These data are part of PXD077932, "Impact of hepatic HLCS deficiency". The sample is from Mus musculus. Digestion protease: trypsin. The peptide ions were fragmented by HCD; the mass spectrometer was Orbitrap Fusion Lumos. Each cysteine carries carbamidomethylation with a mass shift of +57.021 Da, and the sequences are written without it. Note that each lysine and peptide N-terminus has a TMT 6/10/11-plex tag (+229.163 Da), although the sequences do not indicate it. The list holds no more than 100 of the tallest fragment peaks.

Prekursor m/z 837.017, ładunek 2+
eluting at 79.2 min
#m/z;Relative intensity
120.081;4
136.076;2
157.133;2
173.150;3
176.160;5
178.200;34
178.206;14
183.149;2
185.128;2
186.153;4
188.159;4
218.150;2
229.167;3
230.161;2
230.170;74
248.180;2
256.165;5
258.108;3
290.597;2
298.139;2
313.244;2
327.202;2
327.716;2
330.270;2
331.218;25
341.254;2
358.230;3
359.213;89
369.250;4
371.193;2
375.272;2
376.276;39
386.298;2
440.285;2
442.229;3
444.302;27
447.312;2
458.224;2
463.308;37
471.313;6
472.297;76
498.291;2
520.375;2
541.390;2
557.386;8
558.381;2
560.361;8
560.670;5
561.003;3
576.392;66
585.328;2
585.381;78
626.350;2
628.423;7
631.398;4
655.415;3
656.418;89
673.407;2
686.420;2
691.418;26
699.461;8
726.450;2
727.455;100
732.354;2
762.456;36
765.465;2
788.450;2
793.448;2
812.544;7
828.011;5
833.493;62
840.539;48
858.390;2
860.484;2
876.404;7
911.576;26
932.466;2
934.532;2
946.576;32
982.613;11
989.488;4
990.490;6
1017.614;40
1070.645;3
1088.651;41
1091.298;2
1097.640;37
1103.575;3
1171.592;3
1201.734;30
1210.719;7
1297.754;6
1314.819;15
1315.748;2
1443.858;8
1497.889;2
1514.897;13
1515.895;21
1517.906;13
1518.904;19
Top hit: EILAAIAADLSK
Estimated probability: 99%
Modified residues: only the fixed ones
Elemental formula: C70[13C]8H135N15[15N]2O22
Calculated monoisotopic mass: 1672.0177 Da
Intensity explained: 82%
Bonds covered: 11 of 11
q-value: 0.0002
Measured neutral mass: 1672.019 Da
Residues the ladder does not order: none
Peaks accounted for: 376.276 y1, 463.308 y2, 576.392 y3, 691.418 y4, 762.456 y5, 833.493 y6, 946.576 y7, 1017.614 y8, 1088.651 y9, 1201.734 y10, 1314.819 y11, 359.213 b1, 472.297 b2, 585.381 b3, 656.418 b4, 727.455 b5, 840.539 b6, 911.576 b7, 982.613 b8, 1097.640 b9, 1210.719 b10, 1297.754 b11, 558.381 y3-H2O, 673.407 y4-H2O, 1070.645 y9-H2O, 331.218 a1, 444.302 a2, 557.386 a3, 628.423 a4, 699.461 a5, 812.544 a6, 828.011 p-H2O^2+, 157.133 int(LA-CO), 185.128 int(LA), 256.165 int(LAA), 258.108 int(AAD), 327.202 int(AAIA), 369.250 int(ILAA), 371.193 int(IAAD), 230.170 cleaved tag